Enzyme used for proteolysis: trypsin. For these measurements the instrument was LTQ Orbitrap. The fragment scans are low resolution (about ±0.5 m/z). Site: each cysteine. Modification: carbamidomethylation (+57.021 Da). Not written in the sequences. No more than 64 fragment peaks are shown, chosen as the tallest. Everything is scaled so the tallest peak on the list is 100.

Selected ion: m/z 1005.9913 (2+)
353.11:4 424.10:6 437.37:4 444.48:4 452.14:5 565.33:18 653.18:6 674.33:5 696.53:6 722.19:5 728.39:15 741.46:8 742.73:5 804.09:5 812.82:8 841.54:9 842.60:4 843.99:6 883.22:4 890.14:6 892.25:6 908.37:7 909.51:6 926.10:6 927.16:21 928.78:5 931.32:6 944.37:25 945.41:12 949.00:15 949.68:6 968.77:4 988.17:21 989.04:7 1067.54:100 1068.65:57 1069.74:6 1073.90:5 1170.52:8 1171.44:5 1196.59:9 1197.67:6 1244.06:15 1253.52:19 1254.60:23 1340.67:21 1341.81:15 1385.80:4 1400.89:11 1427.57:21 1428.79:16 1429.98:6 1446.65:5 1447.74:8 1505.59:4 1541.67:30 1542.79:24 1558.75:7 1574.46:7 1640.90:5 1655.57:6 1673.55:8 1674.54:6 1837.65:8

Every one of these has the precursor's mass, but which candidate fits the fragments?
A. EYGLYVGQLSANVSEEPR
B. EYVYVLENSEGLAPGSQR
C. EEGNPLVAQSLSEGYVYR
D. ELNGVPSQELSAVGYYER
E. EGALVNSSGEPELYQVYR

EGALVNSSGEPELYQVYR, listed as E. Compare the matched b and y ions: 2 for A, 1 for B, 5 for C, 2 for D and 16 for E.

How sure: 99%
Ion assignments:
* 437.37 = y3
* 565.33 = y4
* 728.39 = y5
* 841.54 = y6
* 1067.54 = y8
* 1196.59 = y9
* 1253.52 = y10
* 1340.67 = y11
* 1427.57 = y12
* 1541.67 = y13
* 1640.90 = y14
* 944.37 = b10
* 1170.52 = b12
* 1446.65 = b14
* 353.11 = b4-H2O
* 452.14 = b5-H2O
* 653.18 = b7-H2O
* 741.46 = b8-NH3
* 842.60 = y6 iso1
* 945.41 = b10 iso1
* 1068.65 = y8 iso1
* 1171.44 = b12 iso1
* 1197.67 = y9 iso1
* 1341.81 = y11 iso1
* 1542.79 = y13 iso1